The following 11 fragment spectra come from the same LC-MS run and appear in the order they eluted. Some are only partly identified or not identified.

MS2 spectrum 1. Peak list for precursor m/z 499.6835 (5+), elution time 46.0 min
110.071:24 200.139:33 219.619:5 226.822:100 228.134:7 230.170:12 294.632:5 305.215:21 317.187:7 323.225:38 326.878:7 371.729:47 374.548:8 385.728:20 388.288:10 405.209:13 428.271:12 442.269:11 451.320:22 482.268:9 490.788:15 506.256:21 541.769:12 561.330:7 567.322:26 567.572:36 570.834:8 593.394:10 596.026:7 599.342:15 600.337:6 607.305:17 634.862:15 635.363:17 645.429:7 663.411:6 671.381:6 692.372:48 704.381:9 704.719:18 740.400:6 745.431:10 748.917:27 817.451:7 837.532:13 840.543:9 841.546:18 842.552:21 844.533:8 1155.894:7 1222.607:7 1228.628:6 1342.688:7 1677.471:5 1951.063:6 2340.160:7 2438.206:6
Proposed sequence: (+304.21)-NIGISAHIDAGK(+304.21)TTTTER via the M+1 peak
Reliability: firm
Chemical formula: C94[13C]14H183N27[15N]4O35 | Matched intensity: 28%
Peak assignments: {"692.372": "y_10++", "748.917": "y_11++", "110.071": "Imm-H", "305.215": "intact tag", "506.256": "y_4", "635.363": "y_9++ isotope", "607.305": "y_5", "634.862": "y_9++", "599.342": "y_8++", "405.209": "y_3", "570.834": "y_7++", "817.451": "y_12++", "596.026": "b_12+++", "740.400": "y_11-NH3++"}

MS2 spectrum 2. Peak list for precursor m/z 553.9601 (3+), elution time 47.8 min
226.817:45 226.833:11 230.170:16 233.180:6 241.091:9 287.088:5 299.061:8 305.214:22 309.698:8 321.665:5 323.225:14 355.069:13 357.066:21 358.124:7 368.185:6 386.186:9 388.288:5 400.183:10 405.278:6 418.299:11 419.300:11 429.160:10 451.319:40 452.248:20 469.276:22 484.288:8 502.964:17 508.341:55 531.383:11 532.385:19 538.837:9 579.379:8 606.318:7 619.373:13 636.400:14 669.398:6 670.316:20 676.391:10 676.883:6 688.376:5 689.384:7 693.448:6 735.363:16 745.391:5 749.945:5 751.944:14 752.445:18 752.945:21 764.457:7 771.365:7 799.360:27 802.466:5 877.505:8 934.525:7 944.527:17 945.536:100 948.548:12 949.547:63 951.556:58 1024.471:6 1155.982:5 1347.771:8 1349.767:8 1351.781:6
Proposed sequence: (+304.21)-M(+15.99)W(+31.99)EPGAQGK(+304.21)
Reliability: good
Chemical formula: C60[13C]14H116N14[15N]4O22S | Matched intensity: 26% | Protein match: Phosphate-binding protein (pstS, Q6MMH3) | Location: 129-137 | Taxon: Bdellovibrio bacteriovorus
Peak assignments: {"508.341": "y_2", "451.319": "y_1", "799.360": "b_3", "305.214": "intact tag", "670.316": "b_2", "452.248": "b_1", "735.363": "b_3-CH4SO", "636.400": "y_3", "619.373": "y_3-NH3", "771.365": "a_3", "764.457": "y_5", "606.318": "b_2-CH4SO", "1024.471": "b_6"}

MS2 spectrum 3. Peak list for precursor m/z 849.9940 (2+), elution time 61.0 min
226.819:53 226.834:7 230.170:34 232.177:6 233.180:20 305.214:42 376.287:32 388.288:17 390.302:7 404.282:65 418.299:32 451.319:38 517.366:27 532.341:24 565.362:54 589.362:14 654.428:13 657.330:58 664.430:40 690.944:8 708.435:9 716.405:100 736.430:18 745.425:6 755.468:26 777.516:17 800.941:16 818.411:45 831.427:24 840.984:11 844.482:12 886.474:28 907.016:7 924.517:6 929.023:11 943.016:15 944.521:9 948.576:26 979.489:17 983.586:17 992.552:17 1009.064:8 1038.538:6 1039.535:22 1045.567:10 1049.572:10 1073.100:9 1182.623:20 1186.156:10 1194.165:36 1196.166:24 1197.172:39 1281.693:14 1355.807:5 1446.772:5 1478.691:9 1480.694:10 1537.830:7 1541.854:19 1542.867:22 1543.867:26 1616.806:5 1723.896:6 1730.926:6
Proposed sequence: (+304.21)-LVHTLN(+0.98)GSGLAVGR
Reliability: good
Chemical formula: C68[13C]7H128N20[15N]2O22 | Matched intensity: 26%
Peak assignments: {"716.405": "y_8", "305.214": "intact tag", "418.299": "b_1", "517.366": "b_2", "755.468": "b_4", "831.427": "y_9", "1182.623": "y_12", "983.586": "b_6", "1281.693": "y_13", "654.428": "b_3", "840.984": "precursor-H2O++", "1045.567": "y_11", "944.521": "y_10", "390.302": "a_1"}

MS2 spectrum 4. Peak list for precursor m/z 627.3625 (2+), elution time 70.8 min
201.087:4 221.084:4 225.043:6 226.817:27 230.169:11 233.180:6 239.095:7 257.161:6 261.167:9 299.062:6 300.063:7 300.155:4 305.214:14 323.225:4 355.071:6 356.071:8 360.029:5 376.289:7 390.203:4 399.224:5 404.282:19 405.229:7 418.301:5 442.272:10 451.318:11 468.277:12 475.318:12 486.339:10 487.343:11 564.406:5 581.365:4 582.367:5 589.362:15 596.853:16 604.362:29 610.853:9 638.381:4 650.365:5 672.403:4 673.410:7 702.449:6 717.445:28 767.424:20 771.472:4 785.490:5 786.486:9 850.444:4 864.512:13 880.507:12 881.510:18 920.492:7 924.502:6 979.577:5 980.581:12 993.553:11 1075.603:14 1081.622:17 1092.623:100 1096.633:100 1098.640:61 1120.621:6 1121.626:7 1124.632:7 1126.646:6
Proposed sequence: (+304.21)-LN(+0.98)AIFGASR
Reliability: speculative
Peak assignments: {"604.362": "b_3", "717.445": "b_4", "305.214": "intact tag", "864.512": "b_5", "418.301": "b_1", "650.365": "y_6", "390.203": "y_4"}

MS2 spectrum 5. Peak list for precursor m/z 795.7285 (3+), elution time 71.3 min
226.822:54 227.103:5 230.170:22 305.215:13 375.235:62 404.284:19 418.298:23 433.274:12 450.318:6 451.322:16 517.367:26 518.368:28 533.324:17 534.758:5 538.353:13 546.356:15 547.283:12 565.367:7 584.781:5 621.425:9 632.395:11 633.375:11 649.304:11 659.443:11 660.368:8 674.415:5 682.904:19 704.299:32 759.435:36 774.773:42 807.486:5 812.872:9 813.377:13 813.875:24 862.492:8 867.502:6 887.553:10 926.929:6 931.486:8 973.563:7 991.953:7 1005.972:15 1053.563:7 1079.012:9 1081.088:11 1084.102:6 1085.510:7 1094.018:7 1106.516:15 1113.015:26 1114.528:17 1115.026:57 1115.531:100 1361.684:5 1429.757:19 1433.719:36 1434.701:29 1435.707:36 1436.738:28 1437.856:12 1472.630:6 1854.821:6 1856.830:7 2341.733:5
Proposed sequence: (+304.21)-VEVETPEENTGDVIGDLSR and a sodium ion in place of a proton (+21.982 Da), position not fixed by the fragments
Reliability: good
Peak assignments: {"375.235": "y_3", "759.435": "y_7", "813.875": "y_15++ 2nd isotope", "404.284": "b_1", "533.324": "b_2", "813.377": "y_15++ isotope", "305.215": "intact tag", "547.283": "y_5", "632.395": "b_3", "649.304": "y_12++", "812.872": "y_15++", "931.486": "y_9", "660.368": "y_6", "862.492": "b_5", "926.929": "y_17++"}

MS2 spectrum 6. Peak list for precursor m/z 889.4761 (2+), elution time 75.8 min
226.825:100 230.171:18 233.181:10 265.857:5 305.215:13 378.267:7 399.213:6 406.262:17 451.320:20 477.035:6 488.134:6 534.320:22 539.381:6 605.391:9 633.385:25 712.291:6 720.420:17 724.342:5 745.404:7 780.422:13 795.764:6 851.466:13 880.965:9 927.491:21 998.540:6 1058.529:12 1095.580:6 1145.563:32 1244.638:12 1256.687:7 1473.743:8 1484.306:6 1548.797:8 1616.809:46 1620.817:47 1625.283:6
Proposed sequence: (+304.21)-TQVSMFD(-18.01)MTK(+304.21)
Reliability: tentative
Alternatives: (+304.21)-TQVSMFDMT(-18.01)K(+304.21) (speculative)
Too few site-determining ions to place the modification firmly.
Protein match: DM2 domain-containing protein (Bd1337, Q6MNC2) | Location: 124-133 | Taxon: Bdellovibrio bacteriovorus
Peak assignments, assuming the first: {"1145.563": "y_7", "633.385": "b_3", "534.320": "b_2", "927.491": "y_5", "451.320": "y_1", "406.262": "b_1", "720.420": "b_4", "851.466": "b_5", "305.215": "intact tag", "780.422": "y_4", "1244.638": "y_8", "1058.529": "y_6", "880.965": "precursor-NH3++", "605.391": "a_3", "378.267": "a_1", "998.540": "b_6"}

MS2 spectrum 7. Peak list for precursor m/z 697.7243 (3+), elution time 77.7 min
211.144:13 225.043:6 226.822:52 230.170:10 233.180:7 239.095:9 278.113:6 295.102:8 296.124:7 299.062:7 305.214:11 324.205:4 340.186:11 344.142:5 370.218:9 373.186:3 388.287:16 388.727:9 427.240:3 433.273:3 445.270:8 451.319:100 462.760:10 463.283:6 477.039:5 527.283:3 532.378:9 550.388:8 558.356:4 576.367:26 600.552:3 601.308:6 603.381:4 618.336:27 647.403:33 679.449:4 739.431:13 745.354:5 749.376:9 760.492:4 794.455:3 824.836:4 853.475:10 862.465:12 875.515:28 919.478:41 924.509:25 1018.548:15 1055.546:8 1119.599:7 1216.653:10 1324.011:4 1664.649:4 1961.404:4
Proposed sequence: K(+304.21)VDIDPTVGLMPFQAR
Reliability: good
Alternatives: (+304.21)-KVDIDPTVGLMPFQAR (speculative)
Too few site-determining ions to place the modification firmly.
Chemical formula: C88[13C]7H156N22[15N]2O26S | Matched intensity: 34% | Protein match: Succinate--CoA ligase [ADP-forming] subunit beta (sucC, Q6MGW1) | Location: 146-161 | Taxon: Bdellovibrio bacteriovorus
Peak assignments, assuming the first: {"919.478": "y_8", "647.403": "b_3", "875.515": "b_5", "618.336": "y_5", "1018.548": "y_9", "862.465": "y_7", "305.214": "intact tag", "1216.653": "y_11", "749.376": "y_6", "532.378": "b_2", "1119.599": "y_10", "601.308": "y_5-NH3", "344.142": "DID internal", "760.492": "b_4", "324.205": "b_3++", "373.186": "PFQ internal"}

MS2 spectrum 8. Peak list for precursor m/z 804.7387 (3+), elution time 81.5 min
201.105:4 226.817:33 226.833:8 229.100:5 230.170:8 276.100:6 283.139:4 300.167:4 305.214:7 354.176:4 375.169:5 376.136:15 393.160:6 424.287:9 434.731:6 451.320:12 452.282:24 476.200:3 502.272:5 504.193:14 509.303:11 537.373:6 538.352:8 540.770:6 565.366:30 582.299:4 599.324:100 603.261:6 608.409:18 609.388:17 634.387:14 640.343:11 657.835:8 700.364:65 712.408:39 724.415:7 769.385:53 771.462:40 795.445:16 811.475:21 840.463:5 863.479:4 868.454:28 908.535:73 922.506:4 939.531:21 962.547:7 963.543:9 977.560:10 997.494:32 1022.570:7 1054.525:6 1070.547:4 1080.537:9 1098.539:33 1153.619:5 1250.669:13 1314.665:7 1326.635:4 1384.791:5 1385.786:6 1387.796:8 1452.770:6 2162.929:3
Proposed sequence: (+304.21)-GFMEVETPMM(+15.99)QVIPGGAAAR
Reliability: good
Alternatives: (+304.21)-GFMEVETPM(+15.99)MQVIPGGAAAR (speculative)
Too few site-determining ions to place the modification firmly.
Chemical formula: C98[13C]7H171N25[15N]2O31S3 | Matched intensity: 51%
Peak assignments, assuming the first: {"599.324": "y_7", "769.385": "b_4", "712.408": "y_8", "1098.539": "b_7", "997.494": "b_6", "868.454": "b_5", "939.531": "y_10", "811.475": "y_9", "376.136": "PMM(+15.99) internal", "504.193": "PMM(+15.99)Q internal", "1250.669": "y_13-CH4SO", "640.343": "b_3", "509.303": "b_2", "1080.537": "b_7-H2O", "657.835": "y_13++", "1314.665": "y_13", "305.214": "intact tag", "1022.570": "y_11-CH4SO", "276.100": "M(+15.99)Q internal", "603.261": "PMM(+15.99)QV internal", "229.100": "PM internal", "375.169": "M(+15.99)QV internal", "502.272": "y_6", "840.463": "a_5", "582.299": "y_7-NH3", "1070.547": "a_7", "922.506": "y_10-NH3", "201.105": "PM-CO internal", "300.167": "y_7++", "1326.635": "b_9", "354.176": "PGGAA internal", "283.139": "PGGA internal"}

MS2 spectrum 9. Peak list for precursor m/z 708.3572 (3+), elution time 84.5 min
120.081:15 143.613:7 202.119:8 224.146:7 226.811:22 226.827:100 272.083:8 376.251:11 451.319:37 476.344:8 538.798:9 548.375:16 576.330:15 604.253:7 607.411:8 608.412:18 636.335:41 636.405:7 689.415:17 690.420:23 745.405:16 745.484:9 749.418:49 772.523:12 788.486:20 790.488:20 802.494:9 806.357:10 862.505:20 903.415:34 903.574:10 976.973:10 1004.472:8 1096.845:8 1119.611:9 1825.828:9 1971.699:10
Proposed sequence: (+304.21)-AMELLEQTPNAW(+15.99)M(+15.99)PR
Reliability: tentative
Alternatives: (+304.21)-AMELLEQTPNAWM(+15.99)P(+15.99)R (speculative)
Too few site-determining ions to place the modification firmly.
Peak assignments, assuming the first: {"749.418": "b_4", "636.335": "b_3", "903.415": "y_7", "862.505": "b_5", "376.251": "b_1", "806.357": "y_6", "1119.611": "b_7", "1004.472": "y_8", "604.253": "y_4-NH3"}

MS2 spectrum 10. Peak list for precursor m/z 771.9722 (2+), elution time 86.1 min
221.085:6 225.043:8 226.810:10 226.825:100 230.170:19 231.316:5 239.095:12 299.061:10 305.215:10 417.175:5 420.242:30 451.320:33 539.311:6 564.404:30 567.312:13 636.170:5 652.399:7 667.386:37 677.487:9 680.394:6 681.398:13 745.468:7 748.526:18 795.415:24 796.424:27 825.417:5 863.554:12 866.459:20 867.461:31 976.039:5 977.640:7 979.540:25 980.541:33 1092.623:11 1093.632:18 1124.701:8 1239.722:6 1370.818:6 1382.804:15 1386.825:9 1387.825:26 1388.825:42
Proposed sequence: (+304.21)-N(+0.98)FIDAIIK(+304.21)
Reliability: firm
Chemical formula: C60[13C]14H121N11[15N]4O19 | Matched intensity: 35%
Peak assignments: {"451.320": "y_1", "420.242": "b_1", "564.404": "y_2", "979.540": "b_6", "795.415": "b_4", "866.459": "b_5", "748.526": "y_4", "567.312": "b_2", "863.554": "y_5", "1092.623": "b_7", "305.215": "intact tag", "677.487": "y_3", "652.399": "a_3", "539.311": "a_2", "680.394": "b_3"}

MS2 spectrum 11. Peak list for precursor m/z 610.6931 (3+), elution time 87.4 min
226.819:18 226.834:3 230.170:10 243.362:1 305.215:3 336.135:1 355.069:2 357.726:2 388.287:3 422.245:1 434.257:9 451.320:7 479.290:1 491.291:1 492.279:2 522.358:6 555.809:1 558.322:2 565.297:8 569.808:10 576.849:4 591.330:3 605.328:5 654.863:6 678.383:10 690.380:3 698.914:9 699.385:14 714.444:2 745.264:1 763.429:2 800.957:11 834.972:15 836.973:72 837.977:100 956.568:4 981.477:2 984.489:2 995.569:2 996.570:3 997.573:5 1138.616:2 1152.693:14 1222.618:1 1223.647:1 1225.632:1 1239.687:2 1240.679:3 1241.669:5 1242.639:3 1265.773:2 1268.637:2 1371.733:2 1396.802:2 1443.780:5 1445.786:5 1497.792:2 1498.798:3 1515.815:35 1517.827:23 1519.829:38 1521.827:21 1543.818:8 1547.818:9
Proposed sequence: (+304.21)-EMLPVLEAVAK(+304.21) with a sodium ion in place of a proton (+21.982 Da); the site is not settled
Reliability: tentative
Peak assignments: {"1152.693": "y_8", "678.383": "b_3", "434.257": "b_1", "698.914": "y_10++", "565.297": "b_2", "451.320": "y_1", "522.358": "y_2", "956.568": "y_6", "576.849": "y_8++", "305.215": "intact tag", "1396.802": "y_10", "1265.773": "y_9", "1138.616": "b_7", "422.245": "y_5++"}

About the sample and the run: Digested with trypsin. Tandem mass spectra were obtained on Orbitrap Fusion Lumos.